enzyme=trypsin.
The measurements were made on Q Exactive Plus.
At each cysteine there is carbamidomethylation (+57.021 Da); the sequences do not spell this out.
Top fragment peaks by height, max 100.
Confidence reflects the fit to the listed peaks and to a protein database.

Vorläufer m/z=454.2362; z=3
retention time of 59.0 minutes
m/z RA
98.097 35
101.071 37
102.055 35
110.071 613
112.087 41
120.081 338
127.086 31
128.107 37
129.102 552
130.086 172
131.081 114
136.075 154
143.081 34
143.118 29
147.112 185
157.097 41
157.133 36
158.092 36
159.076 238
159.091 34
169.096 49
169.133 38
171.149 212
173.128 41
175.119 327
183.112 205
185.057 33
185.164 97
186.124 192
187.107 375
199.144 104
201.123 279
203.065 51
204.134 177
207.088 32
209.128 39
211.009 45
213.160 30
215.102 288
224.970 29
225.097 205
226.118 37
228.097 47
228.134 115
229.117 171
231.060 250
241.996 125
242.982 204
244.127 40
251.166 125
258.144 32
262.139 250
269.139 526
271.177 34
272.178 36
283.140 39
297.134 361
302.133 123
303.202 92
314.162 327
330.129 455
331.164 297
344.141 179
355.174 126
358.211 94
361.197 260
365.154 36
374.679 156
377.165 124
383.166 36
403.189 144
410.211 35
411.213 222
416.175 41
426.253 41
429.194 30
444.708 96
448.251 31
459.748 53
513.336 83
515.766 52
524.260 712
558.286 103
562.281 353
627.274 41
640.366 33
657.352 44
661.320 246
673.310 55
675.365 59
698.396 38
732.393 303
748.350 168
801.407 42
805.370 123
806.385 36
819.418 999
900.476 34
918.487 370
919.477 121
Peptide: IDDVVSGIGKDDK
How sure: 99%
Elemental formula: C57H97N15O23
Precursor mass error: -1.0 ppm
Protein: T-complex protein 1 subunit gamma (PBANKA_1444100, A0A509AV09)
Protein positions: 521-533
Protein's organism: Plasmodium berghei
Annotated peaks: y1 (147.112), y2 (262.139), y3 (377.165), y5 (562.281), y6 (675.365), y7 (732.393), y8 (819.418), y8(2+) (410.211), y9 (918.487), y9(2+) (459.748), b2 (229.117), b3 (344.141), y1-H2O (129.102), y1-NH3 (130.086), y2-H2O (244.127), y6-H2O (657.352), y8-H2O (801.407), y9-H2O (900.476), y11-NH3(2+) (558.286), a2 (201.123), int. GIG (228.134), int. SGI (258.144), int. DDV (330.129), int. GKDD (416.175), int. DDVV (429.194)